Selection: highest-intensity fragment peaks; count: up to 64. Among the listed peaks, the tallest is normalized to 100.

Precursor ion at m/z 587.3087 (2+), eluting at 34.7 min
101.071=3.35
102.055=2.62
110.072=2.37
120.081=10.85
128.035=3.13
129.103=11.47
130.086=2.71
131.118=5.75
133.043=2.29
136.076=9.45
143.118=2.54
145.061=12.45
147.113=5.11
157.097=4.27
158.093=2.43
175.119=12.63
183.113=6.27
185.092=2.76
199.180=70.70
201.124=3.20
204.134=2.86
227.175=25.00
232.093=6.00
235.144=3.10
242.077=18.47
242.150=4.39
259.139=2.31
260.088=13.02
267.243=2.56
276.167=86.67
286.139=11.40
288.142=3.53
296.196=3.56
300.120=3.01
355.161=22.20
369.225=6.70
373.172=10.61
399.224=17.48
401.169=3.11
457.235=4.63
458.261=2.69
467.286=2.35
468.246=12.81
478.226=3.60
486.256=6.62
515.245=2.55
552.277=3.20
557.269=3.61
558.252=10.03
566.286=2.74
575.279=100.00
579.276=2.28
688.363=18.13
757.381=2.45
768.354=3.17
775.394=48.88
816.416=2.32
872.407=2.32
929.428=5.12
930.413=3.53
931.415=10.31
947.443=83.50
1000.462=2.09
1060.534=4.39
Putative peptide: LLD[+57.0215]SLPSDTR - fairly confident
Mods: carbamidomethylation on D3; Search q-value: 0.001; Protein match: Plasma protease C1 inhibitor (SERPING1, P05155); Precursor neutral mass: 1172.603 Da; Order taken from the database: S7-D8
Assignments: 157.097 int PS-28, 158.093 y1-17, 175.119 y1, 183.113 int SL-18, 185.092 int PS, 199.180 a2, 201.124 int SL, 227.175 b2, 232.093 int D[+57.0215]S-28, 242.077 int D[+57.0215]S-18, 259.139 y2-17, 260.088 int D[+57.0215]S, 276.167 y2, 286.139 int LD[+57.0215], 288.142 y5^2+, 300.120 int PSD, 355.161 int LD[+57.0215]S-18, 373.172 int LD[+57.0215]S, 399.224 b3, 401.169 int PSDT, 458.261 a4, 468.246 b4-18, 478.226 y4, 486.256 b4, 557.269 y5-18, 558.252 y5-17, 575.279 y5, 688.363 y6, 757.381 y7-18, 775.394 y7, 929.428 y8-18, 930.413 y8-17, 947.443 y8, 1060.534 y9

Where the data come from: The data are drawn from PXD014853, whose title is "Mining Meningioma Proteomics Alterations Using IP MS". The sample comes from Homo sapiens. Sample details: material: brain tumor tissue lysate; treatment: immunoprecipitation with anti-ANXA2 antibody; extract: ANXA2 immunoprecipitate, SDS-PAGE separated. For digestion, trypsin was used. Peptides were fragmented with HCD and the spectra were recorded on Q Exactive.